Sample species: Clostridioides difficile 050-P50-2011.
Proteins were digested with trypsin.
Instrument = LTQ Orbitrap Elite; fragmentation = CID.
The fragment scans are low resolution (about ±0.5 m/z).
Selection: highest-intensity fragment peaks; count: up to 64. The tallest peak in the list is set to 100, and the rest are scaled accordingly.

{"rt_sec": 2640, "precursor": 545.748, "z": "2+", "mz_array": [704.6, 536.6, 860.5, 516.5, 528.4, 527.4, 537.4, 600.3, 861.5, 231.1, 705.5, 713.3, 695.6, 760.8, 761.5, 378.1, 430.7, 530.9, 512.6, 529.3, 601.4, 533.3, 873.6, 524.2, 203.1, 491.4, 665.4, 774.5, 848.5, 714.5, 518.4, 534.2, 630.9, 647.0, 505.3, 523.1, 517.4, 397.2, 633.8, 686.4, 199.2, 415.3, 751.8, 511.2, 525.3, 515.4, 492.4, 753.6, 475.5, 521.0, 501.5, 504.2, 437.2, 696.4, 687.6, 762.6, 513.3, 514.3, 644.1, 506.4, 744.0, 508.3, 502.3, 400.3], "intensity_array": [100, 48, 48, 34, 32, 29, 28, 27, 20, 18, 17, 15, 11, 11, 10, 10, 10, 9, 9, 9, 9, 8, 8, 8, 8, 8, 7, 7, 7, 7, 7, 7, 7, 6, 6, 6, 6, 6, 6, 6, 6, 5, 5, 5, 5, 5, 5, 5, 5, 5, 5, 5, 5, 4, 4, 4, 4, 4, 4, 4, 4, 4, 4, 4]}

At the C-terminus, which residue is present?
Residue: arginine (R).

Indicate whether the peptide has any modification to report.
Yes. Mods: oxidation on M6.

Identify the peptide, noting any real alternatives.
TEFLYM[Oxidation]DR
Match confidence: 98%

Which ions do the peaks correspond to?
203.1 is a2, 231.1 is b2, 378.1 is b3, 430.7 is y6++, 437.2 is y3, 536.6 is parent-H2O++, 600.3 is y4, 601.4 is y4 isotope, 713.3 is y5, 714.5 is y5 isotope, 860.5 is y6, 861.5 is y6 isotope

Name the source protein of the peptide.
Phosphoenolpyruvate-protein phosphotransferase (ptsI, A0AB74R592), residues 296 to 303; it is shared, with other genes numbering 1.

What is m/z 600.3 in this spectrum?
That peak, m/z 600.3, is y4: the last 4 residues (YMDR), charge 1+.